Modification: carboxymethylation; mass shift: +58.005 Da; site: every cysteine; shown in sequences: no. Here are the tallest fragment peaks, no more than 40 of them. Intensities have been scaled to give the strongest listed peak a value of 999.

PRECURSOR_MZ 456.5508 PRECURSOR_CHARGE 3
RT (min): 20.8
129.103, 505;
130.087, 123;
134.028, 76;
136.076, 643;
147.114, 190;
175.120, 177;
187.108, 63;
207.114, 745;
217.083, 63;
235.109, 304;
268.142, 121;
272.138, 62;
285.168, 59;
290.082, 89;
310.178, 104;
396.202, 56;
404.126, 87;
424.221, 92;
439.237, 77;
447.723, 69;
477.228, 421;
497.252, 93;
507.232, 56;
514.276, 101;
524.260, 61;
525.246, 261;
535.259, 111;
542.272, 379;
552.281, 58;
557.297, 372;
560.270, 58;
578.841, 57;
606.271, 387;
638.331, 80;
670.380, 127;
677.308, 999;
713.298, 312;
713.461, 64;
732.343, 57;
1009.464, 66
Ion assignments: y1 +K = 147.114 | y2 +Y = 310.178 | y3 +N = 424.221 | y4 +Q = 552.281 | y5 +C = 713.298 | b2 +QR = 285.168 | b4 +QE = 542.272 | y1-H2O = 129.103 | y1-NH3 = 130.087 | y4-NH3 = 535.259 | b2-NH3 = 268.142 | b3-NH3 = 396.202 | b4-H2O = 524.260 | b4-NH3 = 525.246 | b5-NH3 = 638.331 | a4 = 514.276 | internal CQ = 290.082 | internal CQN = 404.126 | Imm-Y = 136.076
Peptide call: QRQEICQNYK
Estimated confidence: 99%
Modifications: only the fixed ones | Formula: C56H90N18O20S | Calculated monoisotopic mass: 1366.6299 Da | Precursor mass error: +0.5 ppm | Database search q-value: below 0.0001

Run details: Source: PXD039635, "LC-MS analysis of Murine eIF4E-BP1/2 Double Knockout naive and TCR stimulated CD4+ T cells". This sample is of Mus musculus origin. Conditions of this sample: material: CD4+ T cells. For digestion, trypsin was used. MS/MS acquired on Orbitrap Fusion.